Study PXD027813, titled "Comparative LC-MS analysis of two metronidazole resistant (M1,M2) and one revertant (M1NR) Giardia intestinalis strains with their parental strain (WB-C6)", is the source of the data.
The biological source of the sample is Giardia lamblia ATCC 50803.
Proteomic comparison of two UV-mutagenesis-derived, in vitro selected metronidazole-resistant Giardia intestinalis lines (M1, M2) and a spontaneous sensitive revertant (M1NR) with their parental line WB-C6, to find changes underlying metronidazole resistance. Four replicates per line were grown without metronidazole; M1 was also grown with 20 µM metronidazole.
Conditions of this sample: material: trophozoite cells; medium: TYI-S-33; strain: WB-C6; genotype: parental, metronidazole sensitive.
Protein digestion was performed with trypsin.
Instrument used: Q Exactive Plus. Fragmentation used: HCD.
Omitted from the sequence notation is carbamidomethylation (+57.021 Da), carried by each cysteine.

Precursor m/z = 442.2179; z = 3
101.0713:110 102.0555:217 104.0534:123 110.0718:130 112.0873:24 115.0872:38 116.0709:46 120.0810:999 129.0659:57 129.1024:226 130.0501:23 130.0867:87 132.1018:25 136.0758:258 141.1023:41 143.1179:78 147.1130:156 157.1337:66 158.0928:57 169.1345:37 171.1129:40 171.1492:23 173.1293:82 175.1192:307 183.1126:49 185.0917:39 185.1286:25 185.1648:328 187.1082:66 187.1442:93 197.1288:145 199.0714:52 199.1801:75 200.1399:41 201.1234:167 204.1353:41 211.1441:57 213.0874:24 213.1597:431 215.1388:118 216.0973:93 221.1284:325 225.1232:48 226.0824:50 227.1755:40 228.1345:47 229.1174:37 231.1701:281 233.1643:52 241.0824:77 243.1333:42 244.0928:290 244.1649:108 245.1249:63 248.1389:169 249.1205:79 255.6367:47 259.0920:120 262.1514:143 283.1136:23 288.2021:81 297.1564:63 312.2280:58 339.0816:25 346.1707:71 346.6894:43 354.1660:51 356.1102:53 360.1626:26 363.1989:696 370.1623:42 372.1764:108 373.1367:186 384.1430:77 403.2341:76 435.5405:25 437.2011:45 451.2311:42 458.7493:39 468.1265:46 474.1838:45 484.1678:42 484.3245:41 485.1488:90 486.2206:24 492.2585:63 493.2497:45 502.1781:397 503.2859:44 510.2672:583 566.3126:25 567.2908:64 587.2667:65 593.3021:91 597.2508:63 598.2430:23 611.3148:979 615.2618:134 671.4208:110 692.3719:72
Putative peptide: NEEELVTFTSR - 0.99
Monoisotopic mass: 1323.6307 Da
Bonds covered: 9 of 10
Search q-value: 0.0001
From protein: Alpha-11 giardin (GL50803_0017153, E2RTU4)
Protein positions: 18-28
Taxon: Giardia intestinalis
Precursor neutral mass: 1323.632 Da
Annotated peaks: 102.06 [E immonium]; 112.09 [R-NH3 immonium]; 120.08 [F immonium]; 158.09 [y1-NH3]; 173.13 [int. VT-CO]; 175.12 [y1]; 183.11 [int. VT-H2O]; 185.16 [int. LV-CO]; 201.12 [int. VT]; 213.16 [int. LV]; 215.14 [int. EL-CO]; 216.10 [a2]; 225.12 [int. EL-H2O]; 226.08 [b2-H2O]; 241.08 [int. EE-H2O]; 243.13 [int. EL]; 244.09 [b2]; 245.12 [y2-NH3]; 255.64 [y4++]; 259.09 [int. EE]; 262.15 [y2]; 297.16 [y5-H2O++]; 346.17 [y3-NH3]; 346.69 [y6-H2O++]; 354.17 [int. EEL-H2O]; 356.11 [b3-NH3]; 363.20 [y3]; 372.18 [int. EEL]; 373.14 [b3]; 403.23 [y7-H2O++]; 437.20 [int. TFTS]; 474.18 [a4]; 484.17 [b4-H2O]; 485.15 [b4-NH3]; 492.26 [y4-H2O]; 502.18 [b4]; 510.27 [y4]; 587.27 [a5]; 593.30 [y5-H2O]; 597.25 [b5-H2O]; 611.31 [y5]; 615.26 [b5]; 692.37 [y6-H2O]